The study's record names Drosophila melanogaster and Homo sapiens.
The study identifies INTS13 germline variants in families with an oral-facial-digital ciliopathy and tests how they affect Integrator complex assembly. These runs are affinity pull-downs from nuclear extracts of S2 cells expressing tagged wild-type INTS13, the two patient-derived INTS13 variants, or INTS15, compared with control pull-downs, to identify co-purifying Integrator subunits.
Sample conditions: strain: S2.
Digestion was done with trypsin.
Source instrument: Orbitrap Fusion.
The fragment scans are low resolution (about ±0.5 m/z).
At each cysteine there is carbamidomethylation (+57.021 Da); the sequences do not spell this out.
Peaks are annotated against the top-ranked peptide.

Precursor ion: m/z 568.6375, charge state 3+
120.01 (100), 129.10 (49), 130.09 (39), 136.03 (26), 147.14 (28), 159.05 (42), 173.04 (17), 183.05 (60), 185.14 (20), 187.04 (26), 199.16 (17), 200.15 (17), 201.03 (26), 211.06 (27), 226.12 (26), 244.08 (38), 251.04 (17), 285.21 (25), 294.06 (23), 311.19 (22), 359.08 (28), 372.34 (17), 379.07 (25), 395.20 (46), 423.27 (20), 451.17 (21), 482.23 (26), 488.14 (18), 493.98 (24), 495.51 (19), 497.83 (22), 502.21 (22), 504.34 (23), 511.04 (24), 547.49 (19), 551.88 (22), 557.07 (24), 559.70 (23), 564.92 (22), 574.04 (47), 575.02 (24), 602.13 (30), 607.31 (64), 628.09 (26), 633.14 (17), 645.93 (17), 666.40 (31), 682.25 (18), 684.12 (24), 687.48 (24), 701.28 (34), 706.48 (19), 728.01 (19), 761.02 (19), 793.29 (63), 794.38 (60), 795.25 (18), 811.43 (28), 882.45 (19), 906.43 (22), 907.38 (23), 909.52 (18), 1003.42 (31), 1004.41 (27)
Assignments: [(120.01, "imm(F)"), (129.10, "y1-H2O"), (147.14, "y1"), (159.05, "imm(W)"), (244.08, "b2"), (294.06, "y2"), (359.08, "b3"), (395.20, "y3"), (502.21, "y9++"), (551.88, "y10++"), (602.13, "b5"), (607.31, "y5"), (701.28, "b6"), (706.48, "y6"), (906.43, "y8")]
Top candidate: NEDGWVPLSVLVTFK - 99%
Formula: C80H122N18O23
Calculated monoisotopic mass: 1702.8930 Da
Matched intensity: 31%
Backbone bonds with an ion: 10 of 14
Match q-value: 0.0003
From protein: La protein homolog (La, P40796)
Precursor neutral mass: 1702.891 Da
Residues the ladder does not order: N1-E2, G4-W5, L8-S9, L11-V12